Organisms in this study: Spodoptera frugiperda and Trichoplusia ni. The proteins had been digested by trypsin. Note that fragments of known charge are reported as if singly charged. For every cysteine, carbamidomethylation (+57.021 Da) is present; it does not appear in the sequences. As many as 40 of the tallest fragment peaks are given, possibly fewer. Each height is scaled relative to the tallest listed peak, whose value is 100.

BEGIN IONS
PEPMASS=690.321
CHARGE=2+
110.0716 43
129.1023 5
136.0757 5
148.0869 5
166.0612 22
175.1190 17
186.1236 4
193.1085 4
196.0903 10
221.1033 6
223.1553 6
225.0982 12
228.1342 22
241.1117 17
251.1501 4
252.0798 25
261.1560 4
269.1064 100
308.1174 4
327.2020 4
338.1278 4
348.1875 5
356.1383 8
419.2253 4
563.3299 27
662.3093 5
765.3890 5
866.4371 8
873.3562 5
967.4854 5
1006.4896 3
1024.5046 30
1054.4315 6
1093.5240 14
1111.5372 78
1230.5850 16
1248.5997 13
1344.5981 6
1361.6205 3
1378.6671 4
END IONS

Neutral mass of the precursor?
1378.627 Da, calculated as (m/z − 1.00728) × 2.

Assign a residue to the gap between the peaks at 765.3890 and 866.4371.
Measured gap 101.0481 versus residue mass 101.0477: a match to threonine (T).

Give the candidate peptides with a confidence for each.
MHSGTTSDQFLR [firm]

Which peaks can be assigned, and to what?
y1 +R at 175.1190, y4 +QFL at 563.3299, y6 +SD at 765.3890, y7 +T at 866.4371, y8 +T at 967.4854, y9 +G at 1024.5046, y10 +S at 1111.5372, y11 +H at 1248.5997, b2 +MH at 269.1064, b3 +S at 356.1383, y9-H2O at 1006.4896, y10-H2O at 1093.5240, y11-H2O at 1230.5850, b3-H2O at 338.1278, a2 at 241.1117, HS internal at 225.0982, immonium H at 110.0716